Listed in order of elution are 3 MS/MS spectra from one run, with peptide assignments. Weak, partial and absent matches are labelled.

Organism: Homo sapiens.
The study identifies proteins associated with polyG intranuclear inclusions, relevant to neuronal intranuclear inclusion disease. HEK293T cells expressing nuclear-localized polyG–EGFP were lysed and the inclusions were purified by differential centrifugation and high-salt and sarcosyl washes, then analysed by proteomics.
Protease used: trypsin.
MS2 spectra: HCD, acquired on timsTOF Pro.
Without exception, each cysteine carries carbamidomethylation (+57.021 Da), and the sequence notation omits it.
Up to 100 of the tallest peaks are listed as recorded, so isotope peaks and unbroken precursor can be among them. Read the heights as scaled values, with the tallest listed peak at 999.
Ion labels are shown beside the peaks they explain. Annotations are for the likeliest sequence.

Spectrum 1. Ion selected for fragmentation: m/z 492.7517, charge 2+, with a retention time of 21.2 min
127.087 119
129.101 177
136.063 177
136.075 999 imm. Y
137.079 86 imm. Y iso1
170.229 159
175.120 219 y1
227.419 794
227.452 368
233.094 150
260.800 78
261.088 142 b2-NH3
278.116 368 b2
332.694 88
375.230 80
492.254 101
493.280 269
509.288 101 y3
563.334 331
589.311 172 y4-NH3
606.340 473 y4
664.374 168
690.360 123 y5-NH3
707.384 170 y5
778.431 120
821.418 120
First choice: YNTPK[Carbamyl]YR
Reliability: good
Could also be: nothing close

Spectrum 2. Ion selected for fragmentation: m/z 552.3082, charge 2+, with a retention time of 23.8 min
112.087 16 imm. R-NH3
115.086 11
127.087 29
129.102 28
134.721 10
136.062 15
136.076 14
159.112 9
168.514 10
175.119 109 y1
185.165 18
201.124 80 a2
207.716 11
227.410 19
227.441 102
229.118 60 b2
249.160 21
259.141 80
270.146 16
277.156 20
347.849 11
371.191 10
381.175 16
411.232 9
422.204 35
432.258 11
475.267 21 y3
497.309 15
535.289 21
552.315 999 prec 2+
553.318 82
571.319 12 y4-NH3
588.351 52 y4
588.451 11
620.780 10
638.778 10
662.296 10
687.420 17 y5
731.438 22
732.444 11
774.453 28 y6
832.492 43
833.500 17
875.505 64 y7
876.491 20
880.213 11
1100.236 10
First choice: VETSVIK[Carbamyl]ER
Reliability: good
Could also be: nothing close

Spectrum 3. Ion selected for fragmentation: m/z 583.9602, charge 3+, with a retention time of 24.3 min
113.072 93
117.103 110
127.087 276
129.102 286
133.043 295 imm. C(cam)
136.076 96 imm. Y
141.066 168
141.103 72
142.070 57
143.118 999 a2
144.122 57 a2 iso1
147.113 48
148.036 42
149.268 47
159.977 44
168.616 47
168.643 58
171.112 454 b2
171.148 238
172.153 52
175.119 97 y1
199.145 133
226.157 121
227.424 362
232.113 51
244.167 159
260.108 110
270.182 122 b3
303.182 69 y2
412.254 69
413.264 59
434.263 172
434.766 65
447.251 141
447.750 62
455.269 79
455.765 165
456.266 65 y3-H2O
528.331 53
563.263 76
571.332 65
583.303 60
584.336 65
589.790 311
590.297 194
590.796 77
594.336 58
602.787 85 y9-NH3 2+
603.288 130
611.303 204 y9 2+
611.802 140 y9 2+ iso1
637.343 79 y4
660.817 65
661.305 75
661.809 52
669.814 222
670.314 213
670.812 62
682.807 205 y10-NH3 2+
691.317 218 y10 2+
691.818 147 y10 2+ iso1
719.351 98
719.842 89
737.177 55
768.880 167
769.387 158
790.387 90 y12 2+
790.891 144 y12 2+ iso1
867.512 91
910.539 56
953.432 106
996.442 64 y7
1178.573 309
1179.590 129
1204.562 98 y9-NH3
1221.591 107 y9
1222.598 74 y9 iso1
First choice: AVVVCPKDEDYK[Carbamyl]QR
Reliability: tentative
Could also be: AVVVCPK[Carbamyl]DEDYKQR, speculative
The doubt is over which residue is modified.